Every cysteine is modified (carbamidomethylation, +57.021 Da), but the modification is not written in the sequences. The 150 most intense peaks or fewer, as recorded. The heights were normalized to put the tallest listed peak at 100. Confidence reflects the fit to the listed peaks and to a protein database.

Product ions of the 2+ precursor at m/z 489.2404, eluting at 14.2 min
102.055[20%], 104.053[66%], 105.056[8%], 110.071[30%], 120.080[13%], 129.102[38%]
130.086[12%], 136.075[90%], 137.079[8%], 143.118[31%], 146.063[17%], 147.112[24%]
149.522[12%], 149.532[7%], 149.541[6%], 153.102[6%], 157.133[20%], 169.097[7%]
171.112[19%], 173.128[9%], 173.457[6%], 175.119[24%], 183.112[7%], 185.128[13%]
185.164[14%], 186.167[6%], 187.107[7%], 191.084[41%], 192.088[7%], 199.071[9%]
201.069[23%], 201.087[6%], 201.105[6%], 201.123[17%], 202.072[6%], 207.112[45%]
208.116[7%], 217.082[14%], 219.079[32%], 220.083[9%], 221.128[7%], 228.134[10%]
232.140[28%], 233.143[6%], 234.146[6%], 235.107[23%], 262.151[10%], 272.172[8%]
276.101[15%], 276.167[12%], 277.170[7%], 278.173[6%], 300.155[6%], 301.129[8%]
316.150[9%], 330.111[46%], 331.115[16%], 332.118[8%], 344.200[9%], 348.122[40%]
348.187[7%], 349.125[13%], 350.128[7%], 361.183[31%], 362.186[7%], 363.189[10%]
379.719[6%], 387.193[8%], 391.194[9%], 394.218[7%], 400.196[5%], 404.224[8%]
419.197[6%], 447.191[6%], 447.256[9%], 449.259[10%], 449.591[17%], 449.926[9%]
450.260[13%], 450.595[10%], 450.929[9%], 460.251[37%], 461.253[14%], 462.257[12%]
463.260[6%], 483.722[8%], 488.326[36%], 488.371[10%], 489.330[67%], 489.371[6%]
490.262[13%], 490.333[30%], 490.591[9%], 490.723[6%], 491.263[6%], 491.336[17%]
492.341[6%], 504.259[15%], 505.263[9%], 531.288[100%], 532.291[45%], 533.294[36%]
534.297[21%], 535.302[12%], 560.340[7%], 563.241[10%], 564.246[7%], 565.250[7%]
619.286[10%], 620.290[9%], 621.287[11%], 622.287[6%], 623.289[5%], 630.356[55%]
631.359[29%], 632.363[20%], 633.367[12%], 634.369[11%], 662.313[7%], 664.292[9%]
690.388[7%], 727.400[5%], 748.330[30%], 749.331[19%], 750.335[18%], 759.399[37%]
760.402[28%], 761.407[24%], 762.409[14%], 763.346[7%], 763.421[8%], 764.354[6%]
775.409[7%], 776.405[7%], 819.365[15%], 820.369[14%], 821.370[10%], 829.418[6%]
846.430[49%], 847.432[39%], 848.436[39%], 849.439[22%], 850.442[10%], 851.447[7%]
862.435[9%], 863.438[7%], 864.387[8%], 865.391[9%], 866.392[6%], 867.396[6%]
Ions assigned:
175.119  y1 +R
232.140  y2 +G
361.183  y3 +E
460.251  y4 +V
531.288  y5 +A
630.356  y6 +V
759.399  y7 +E
846.430  y8 +S
219.079  b2 +MS
348.122  b3 +E
447.191  b4 +V
201.069  b2-H2O
330.111  b3-H2O
191.084  a2
419.197  a4
300.155  EVA internal
316.150  SEV internal
102.055  imm(E)
104.053  imm(M)
105.056  imm(M) isotope
192.088  a2 isotope
220.083  b2 isotope
233.143  y2 isotope
331.115  b3-H2O isotope
349.125  b3 isotope
350.128  b3 2nd isotope
362.186  y3 isotope
461.253  y4 isotope
532.291  y5 isotope
631.359  y6 isotope
632.363  y6 2nd isotope
633.367  y6 3rd isotope
760.402  y7 isotope
761.407  y7 2nd isotope
762.409  y7 3rd isotope
847.432  y8 isotope
848.436  y8 2nd isotope
849.439  y8 3rd isotope
Possible sequences:
* MSEVAVEGR: 99%
PTMs: none
Theoretical neutral mass: 976.4648 Da
Explained intensity: 42%
Backbone bonds with an ion: 8 of 8
Source protein: Alpha-ketoglutarate permease (kgtP, P0AEX3)
Protein positions: 149-157
Measured neutral mass: 976.466 Da
Cleavage: one end was not made by the enzyme
Stretches of unproven order: none

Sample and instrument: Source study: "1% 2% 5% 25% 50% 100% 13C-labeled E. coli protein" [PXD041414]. This one is from Escherichia coli. Proteolysis was carried out with trypsin. Spectra from Orbitrap Fusion, fragmentation method HCD.